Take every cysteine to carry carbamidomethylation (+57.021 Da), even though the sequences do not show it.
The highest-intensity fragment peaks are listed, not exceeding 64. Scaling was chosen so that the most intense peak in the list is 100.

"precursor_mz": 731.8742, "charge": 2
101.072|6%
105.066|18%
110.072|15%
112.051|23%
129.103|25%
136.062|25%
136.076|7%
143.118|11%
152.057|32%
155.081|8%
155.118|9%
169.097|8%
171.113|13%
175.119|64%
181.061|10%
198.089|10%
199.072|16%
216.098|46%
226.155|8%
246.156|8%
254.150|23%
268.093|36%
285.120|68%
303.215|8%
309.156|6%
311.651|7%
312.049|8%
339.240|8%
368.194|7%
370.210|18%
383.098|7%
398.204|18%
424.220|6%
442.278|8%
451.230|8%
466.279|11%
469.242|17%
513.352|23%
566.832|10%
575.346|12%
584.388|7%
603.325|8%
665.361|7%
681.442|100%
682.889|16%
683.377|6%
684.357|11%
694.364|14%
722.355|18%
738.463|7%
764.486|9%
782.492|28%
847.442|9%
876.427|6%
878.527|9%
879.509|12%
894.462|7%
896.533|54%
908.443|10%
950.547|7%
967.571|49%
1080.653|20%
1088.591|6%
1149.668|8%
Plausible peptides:
* SQS[+79.9663]LANTPAPIKR (prob. 0.99)
Mods: phosphorylation on S3 | Molecular formula: C59H104N19O22P | Calculated monoisotopic mass: 1461.7341 Da | Precursor mass error: -0.2 ppm | Backbone bonds with an ion: 10 of 12 | Observed mass: 1461.734 Da | Order taken from the database: S1-Q2, P10-I11
Assignments:
101.072|6% = imm Q
105.066|18% = ?
110.072|15% = ?
112.051|23% = ?
129.103|25% = ?
136.062|25% = ?
136.076|7% = ?
143.118|11% = ?
152.057|32% = ?
155.081|8% = ?
155.118|9% = ?
169.097|8% = int PA
171.113|13% = ?
175.119|64% = y1
181.061|10% = ?
198.089|10% = b2-H2O
199.072|16% = b2-NH3
216.098|46% = b2
226.155|8% = ?
246.156|8% = ?
254.150|23% = ?
268.093|36% = ?
285.120|68% = b3-H3PO4
303.215|8% = y2
309.156|6% = ?
311.651|7% = ?
312.049|8% = ?
339.240|8% = int PIK
368.194|7% = ?
370.210|18% = ?
383.098|7% = b3
398.204|18% = b4-H3PO4
424.220|6% = ?
442.278|8% = ?
451.230|8% = ?
466.279|11% = ?
469.242|17% = b5-H3PO4
513.352|23% = y4
566.832|10% = ?
575.346|12% = y11-H3PO4^2+
584.388|7% = y5
603.325|8% = ?
665.361|7% = ?
681.442|100% = y6
682.889|16% = precursor-H3PO4^2+
683.377|6% = ?
684.357|11% = ?
694.364|14% = ?
722.355|18% = ?
738.463|7% = ?
764.486|9% = y7-H2O
782.492|28% = y7
847.442|9% = ?
876.427|6% = ?
878.527|9% = y8-H2O
879.509|12% = y8-NH3
894.462|7% = ?
896.533|54% = y8
908.443|10% = ?
950.547|7% = y9-NH3
967.571|49% = y9
1080.653|20% = y10
1088.591|6% = ?
1149.668|8% = y11-H3PO4

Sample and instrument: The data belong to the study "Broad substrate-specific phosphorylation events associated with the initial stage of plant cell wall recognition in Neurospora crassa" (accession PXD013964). The sample material stems from Neurospora crassa. The sample: strain: FGSC 2489; genotype: wild type; medium: Vogel's salts, pre-grown on 2% sucrose; treatment: D-xylose; dose: 2 mM; time: 2 minute; extract: IMAC phosphopeptide enrichment. Cleaved with trypsin. Mass spectrometer used: Q Exactive.